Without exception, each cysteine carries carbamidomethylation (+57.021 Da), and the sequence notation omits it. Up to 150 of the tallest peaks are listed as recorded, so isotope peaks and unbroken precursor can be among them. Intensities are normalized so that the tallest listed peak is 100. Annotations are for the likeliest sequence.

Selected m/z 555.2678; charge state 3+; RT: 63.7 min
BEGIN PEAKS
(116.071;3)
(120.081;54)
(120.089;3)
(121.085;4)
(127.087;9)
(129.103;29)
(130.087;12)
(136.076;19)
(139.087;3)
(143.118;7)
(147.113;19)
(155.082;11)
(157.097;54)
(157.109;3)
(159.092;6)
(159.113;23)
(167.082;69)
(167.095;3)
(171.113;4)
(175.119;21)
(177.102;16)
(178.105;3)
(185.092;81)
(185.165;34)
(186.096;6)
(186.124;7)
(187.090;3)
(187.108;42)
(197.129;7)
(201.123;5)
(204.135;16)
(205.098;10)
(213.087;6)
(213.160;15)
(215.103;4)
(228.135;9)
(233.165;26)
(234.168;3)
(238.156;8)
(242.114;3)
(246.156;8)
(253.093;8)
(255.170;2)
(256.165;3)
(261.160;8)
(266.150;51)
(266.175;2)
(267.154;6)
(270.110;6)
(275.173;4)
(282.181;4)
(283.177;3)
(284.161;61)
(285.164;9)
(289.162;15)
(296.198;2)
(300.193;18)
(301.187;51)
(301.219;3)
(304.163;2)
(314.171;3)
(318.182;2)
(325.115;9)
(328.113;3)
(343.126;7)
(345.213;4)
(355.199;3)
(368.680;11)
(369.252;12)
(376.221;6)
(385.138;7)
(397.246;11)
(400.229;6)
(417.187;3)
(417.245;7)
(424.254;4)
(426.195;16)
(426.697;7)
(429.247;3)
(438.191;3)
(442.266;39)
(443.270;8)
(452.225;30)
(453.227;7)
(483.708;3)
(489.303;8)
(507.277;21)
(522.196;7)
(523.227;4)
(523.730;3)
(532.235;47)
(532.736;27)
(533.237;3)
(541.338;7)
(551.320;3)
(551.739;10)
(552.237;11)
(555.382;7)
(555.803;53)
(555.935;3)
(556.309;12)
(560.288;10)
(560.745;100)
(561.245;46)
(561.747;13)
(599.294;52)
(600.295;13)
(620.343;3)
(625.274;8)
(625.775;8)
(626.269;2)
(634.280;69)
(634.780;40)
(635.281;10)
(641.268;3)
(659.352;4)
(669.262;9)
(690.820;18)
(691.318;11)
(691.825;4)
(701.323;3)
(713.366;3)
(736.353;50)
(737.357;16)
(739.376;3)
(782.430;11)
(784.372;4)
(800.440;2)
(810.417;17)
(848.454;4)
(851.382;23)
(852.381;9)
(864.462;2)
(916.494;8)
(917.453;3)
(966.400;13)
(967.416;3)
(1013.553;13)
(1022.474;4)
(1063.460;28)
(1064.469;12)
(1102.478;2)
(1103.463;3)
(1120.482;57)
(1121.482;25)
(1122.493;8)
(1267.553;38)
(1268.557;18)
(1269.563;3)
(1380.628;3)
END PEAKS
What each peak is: 175.119 y(1), 289.162 y(2), 452.225 y(3), 599.294 y(4), 736.353 y(5), 368.680 y(5)++, 851.382 y(6), 426.195 y(6)++, 966.400 y(7), 483.708 y(7)++, 1063.460 y(8), 532.235 y(8)++, 1120.482 y(9), 560.745 y(9)++, 1267.553 y(10), 634.280 y(10)++, 1380.628 y(11), 690.820 y(11)++, 185.092 b(2), 284.161 b(3), 397.246 b(4), 157.109 y(1)-H2O, 417.187 y(6)-H2O++, 523.227 y(8)-H2O++, 1102.478 y(9)-H2O, 1103.463 y(9)-NH3, 551.739 y(9)-H2O++, 552.237 y(9)-NH3++, 625.274 y(10)-H2O++, 167.082 b(2)-H2O, 266.150 b(3)-H2O, 157.097 a(2), 256.165 a(3), 369.252 a(4), 127.087 internal GP-CO, 155.082 internal GP, 159.113 internal SV-CO, 177.102 internal FG-CO, 185.165 internal VI-CO, 187.108 internal SV, 205.098 internal FG, 213.087 internal PD, 213.160 internal VI, 233.165 internal IF-CO, 253.093 internal DH, 261.160 internal IF, 270.110 internal GPD, 282.181 internal SVI-H2O, 300.193 internal SVI, 318.182 internal IFG, 328.113 internal PDD, 385.138 internal GPDD, 120.081 immonium F, 136.076 immonium Y, 121.085 immonium F 13C, 178.105 internal FG-CO 13C, 186.096 b(2) 13C, 234.168 internal IF-CO 13C, 267.154 b(3)-H2O 13C, 285.164 b(3) 13C, 426.697 y(6)++ 13C, 453.227 y(3) 13C, 523.730 y(8)-H2O++ 13C, 532.736 y(8)++ 13C, 533.237 y(8)++ 13C2, 561.245 y(9)++ 13C, 561.747 y(9)++ 13C2, 600.295 y(4) 13C, 625.775 y(10)-H2O++ 13C, 634.780 y(10)++ 13C, 635.281 y(10)++ 13C2, 691.318 y(11)++ 13C, 691.825 y(11)++ 13C2, 737.357 y(5) 13C, 852.381 y(6) 13C, 1064.469 y(8) 13C, 1121.482 y(9) 13C, 1122.493 y(9) 13C2, 1268.557 y(10) 13C, 1269.563 y(10) 13C2
Best match: PSVIFGPDDHFYNR
Certainty: very strong, 99%
Mods: none
Matched intensity: 74%
Bond coverage: 12 of 13
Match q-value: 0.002
Organism: Paracoccus denitrificans
Order not shown by the fragments: P1-S2

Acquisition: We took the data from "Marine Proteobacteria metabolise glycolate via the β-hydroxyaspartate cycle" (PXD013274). Sample from Paracoccus denitrificans PD1222. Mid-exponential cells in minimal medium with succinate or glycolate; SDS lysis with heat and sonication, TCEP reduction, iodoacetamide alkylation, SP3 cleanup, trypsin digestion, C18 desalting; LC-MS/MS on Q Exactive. Sample details: strain: PD1222; material: cells; time: mid-exponential phase; extract: SDS lysate, tryptic peptides (SP3). Proteins were subjected to digestion with trypsin. Data were collected on Q Exactive.